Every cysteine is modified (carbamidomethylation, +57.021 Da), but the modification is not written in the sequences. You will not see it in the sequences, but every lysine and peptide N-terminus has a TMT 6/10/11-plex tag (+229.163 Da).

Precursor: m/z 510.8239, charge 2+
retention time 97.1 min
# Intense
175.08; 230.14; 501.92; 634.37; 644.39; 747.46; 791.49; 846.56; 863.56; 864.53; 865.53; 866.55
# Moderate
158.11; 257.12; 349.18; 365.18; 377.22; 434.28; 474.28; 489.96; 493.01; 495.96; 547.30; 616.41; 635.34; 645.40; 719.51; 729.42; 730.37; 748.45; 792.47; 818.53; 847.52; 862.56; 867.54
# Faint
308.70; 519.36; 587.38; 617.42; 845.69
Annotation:
175.08	y1 +R
634.37	b4
747.46	b5 +L
846.56	b6 +V
158.11	y1-NH3
257.12	y2-NH3
729.42	b5-H2O
719.51	a5
818.53	a6
616.41	b4-H2O or y5-NH3
501.92	p-H2O++
635.34	b4 M+1
730.37	b5-H2O M+1
748.45	b5 M+1
847.52	b6 M+1
Sequences that fit:
1. ASVFLVR, low
Observed mass: 1019.633 Da

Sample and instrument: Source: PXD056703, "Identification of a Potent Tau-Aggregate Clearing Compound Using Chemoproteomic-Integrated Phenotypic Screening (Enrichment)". Species sampled: Homo sapiens. Sample conditions: strain: SH-SY5Y; material: cell lysate; extract: streptavidin enrichment of probe-labelled proteins. Digestion: trypsin. The mass spectrometer used was Orbitrap Fusion Lumos, with CID as the fragmentation method. The fragment scans are low resolution (about ±0.5 m/z).